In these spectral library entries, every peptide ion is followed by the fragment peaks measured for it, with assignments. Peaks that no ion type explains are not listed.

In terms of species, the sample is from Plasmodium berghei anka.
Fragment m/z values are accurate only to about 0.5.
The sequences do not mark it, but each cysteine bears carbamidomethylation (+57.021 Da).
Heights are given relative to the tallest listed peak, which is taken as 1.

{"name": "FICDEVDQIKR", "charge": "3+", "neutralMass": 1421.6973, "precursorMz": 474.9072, "peaks": [[120.10,1.00,"immonium F"],[157.07,0.10,"y1-H2O"],[175.13,0.29,"y1"],[233.19,0.68,"a2"],[243.10,0.08,"b2-H2O"],[261.12,0.10,"b2"],[303.22,0.13,"y2"],[379.91,0.09,"y6++"],[416.25,0.14,"y3"],[444.32,0.09,"y7++"],[544.31,0.28,"y4"],[561.19,0.11,"b9++"],[581.98,0.42,"y9++"],[638.32,0.08,"y10++"],[659.32,0.59,"y5"],[660.38,0.22,"y5 13C"],[758.42,0.27,"y6"],[759.29,0.10,"y6 13C"],[887.43,0.21,"y7"],[888.37,0.10,"y7 13C"],[1002.53,0.13,"y8"]]}
Confidence: very high

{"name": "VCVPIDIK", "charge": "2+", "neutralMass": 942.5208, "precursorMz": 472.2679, "peaks": [[147.15,0.25,"y1"],[232.16,0.35,"a2"],[242.13,0.19,"y2-H2O or b2-H2O"],[260.12,1.00,"y2"],[331.15,0.08,"a3"],[359.18,0.10,"b3"],[375.16,0.25,"y3"],[585.29,0.99,"y5"],[586.27,0.28,"y5 13C"],[684.35,0.43,"y6"],[685.32,0.21,"y6 13C"],[844.40,0.17,"y7"],[845.39,0.09,"y7 13C"]]}
Confidence: very high

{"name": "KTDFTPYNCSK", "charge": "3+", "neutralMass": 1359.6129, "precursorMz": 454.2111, "peaks": [[120.12,0.59,"immonium F"],[129.08,0.92,"y1-H2O"],[136.03,0.82,"immonium Y"],[147.08,0.20,"y1"],[216.10,0.16,"y2-H2O"],[230.16,0.17,"b2"],[234.15,0.29,"y2"],[327.15,0.16,"b3-H2O or y5-H2O++"],[345.19,0.46,"b3"],[384.92,0.63,"y6++"],[394.13,0.50,"y3"],[395.15,0.18,"y3 13C"],[464.26,0.19,"a4"],[491.12,0.27,"y4-NH3"],[492.22,0.57,"b4"],[493.15,0.21,"b4 13C"],[508.20,1.00,"y4"],[509.20,0.23,"y4 13C"],[593.23,0.33,"b5"],[594.31,0.14,"b5 13C"],[671.21,0.91,"y5"],[672.22,0.31,"y5 13C"],[768.32,0.94,"y6"],[769.30,0.36,"y6 13C"]]}
Confidence: very high